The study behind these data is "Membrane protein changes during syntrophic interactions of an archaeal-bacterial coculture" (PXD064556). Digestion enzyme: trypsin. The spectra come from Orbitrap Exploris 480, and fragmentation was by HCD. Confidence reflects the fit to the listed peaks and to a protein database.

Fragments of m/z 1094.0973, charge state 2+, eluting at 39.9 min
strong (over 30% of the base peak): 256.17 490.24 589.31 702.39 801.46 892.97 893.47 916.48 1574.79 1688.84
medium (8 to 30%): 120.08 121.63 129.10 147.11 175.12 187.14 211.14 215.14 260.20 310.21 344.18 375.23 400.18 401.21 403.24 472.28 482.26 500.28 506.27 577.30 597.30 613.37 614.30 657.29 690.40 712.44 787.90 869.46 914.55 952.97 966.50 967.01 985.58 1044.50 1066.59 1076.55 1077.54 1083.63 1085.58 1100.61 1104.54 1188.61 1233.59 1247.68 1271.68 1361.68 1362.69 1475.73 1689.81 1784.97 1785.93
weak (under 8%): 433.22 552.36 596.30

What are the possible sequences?
VGVFPLVNKEGMPEIAMDLK, 0.90

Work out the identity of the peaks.
F immonium = 120.08, a2 = 129.10, y1 = 147.11, int(PL) = 211.14, b3 = 256.17, y2 = 260.20, int(PLV) = 310.21, b4 = 403.24, y4 = 506.27, y5 = 577.30, b6 = 613.37, int(PEIAMD) = 657.29, b7 = 712.44, y14++ = 787.90, y16++ = 892.97, y16++ 13C = 893.47, y8 = 916.48, y17++ = 966.50, y17++ 13C = 967.01, b10-NH3 = 1066.59, b10 = 1083.63, precursor-NH3++ = 1085.58, y10 = 1104.54, y11 = 1233.59, b12 = 1271.68, y12 = 1361.68, y13 = 1475.73, y14 = 1574.79

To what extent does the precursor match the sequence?
Compared with the calculated m/z (1094.0812), the error amounts to +14.7 ppm.

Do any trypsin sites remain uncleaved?
missed=1; after K9.

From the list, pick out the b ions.
b3, b4, b6, b7, b10 and b12.

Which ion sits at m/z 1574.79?
m/z 1574.79, ion y14, the last 14 residues (VNKEGMPEIAMDLK), charge 1+.